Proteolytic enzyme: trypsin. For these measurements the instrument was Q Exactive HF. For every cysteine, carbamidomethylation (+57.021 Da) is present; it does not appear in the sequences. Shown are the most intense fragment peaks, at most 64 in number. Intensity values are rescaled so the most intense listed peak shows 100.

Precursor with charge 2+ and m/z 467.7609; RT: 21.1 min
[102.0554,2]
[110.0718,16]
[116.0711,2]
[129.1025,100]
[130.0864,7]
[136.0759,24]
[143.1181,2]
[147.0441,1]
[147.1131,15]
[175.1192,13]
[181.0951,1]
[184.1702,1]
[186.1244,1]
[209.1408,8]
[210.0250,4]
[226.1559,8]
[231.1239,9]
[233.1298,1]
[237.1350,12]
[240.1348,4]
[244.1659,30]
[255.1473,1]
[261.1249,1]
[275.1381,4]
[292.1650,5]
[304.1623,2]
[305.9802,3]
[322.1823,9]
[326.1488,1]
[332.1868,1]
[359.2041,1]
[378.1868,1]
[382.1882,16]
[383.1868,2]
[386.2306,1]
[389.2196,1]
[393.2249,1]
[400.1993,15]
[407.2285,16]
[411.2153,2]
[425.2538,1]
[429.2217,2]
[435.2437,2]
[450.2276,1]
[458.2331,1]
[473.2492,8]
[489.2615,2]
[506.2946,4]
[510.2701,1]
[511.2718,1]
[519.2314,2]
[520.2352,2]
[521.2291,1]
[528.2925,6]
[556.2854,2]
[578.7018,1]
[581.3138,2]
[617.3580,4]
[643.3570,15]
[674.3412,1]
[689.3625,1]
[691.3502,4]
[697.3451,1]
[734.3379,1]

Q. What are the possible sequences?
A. YKHVYPK (near certain, 99%)

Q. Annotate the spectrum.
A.
m/z 147.1131: y1
m/z 244.1659: y2
m/z 407.2285: y3
m/z 506.2946: y4
m/z 643.3570: y5
m/z 322.1823: y5²⁺
m/z 386.2306: y6²⁺
m/z 292.1650: b2
m/z 429.2217: b3
m/z 528.2925: b4
m/z 691.3502: b5
m/z 129.1025: y1-H2O
m/z 130.0864: y1-NH3
m/z 226.1559: y2-H2O
m/z 389.2196: y3-H2O
m/z 275.1381: b2-NH3
m/z 411.2153: b3-H2O
m/z 511.2718: b4-NH3
m/z 400.1993: internal HVY
m/z 110.0718: immonium H
m/z 136.0759: immonium Y

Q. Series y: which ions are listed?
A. y1, y2, y3, y4, y5 and y6.

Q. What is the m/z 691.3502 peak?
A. The ion observed at m/z 691.3502 is b5. It represents the first 5 residues (YKHVY), charge 1+.

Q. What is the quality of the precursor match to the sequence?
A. The calculated m/z is 467.7609, so the error is 0.0 ppm.